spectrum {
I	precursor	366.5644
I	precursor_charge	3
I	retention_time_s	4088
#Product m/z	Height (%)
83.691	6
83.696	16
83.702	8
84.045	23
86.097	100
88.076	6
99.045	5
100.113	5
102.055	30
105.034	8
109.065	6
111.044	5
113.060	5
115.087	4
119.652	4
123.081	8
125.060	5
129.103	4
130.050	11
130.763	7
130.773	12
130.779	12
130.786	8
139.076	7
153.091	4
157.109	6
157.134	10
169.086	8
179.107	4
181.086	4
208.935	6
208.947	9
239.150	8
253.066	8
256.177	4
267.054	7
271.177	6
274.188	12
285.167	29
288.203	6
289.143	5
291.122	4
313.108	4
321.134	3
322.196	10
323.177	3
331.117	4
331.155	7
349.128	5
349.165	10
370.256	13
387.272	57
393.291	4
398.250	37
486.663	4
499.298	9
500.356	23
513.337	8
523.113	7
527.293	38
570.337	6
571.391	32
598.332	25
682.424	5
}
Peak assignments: 288.20 (y2), 387.27 (y3), 500.36 (y4), 571.39 (y5), 285.17 (b2), 398.25 (b3), 527.29 (b4), 598.33 (b5), 271.18 (y2-NH3), 682.42 (y6-H2O), 370.26 (a3), 499.30 (a4), 570.34 (a5), 256.18 (internal VR), 84.05 (immonium E-H2O), 86.10 (immonium L/I), 102.06 (immonium E)
Candidate peptides: {"RQLEAIVRI": "99%"}
Mass error: -0.3 ppm
Share of listed intensity explained: 58%
Cleavages seen: 6 of 8
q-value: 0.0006
Taxon: Homo sapiens
Observed mass: 1096.671 Da
Residues whose order the peaks leave open: R1-Q2, R8-I9

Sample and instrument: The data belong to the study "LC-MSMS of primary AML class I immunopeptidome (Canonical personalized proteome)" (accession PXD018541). Sample source (organism): Homo sapiens. The sample: material: leukemic blasts; clinical group: acute myeloid leukemia; extract: MHC class I peptides. Protease digestion: not performed. Instrument used: Q Exactive HF.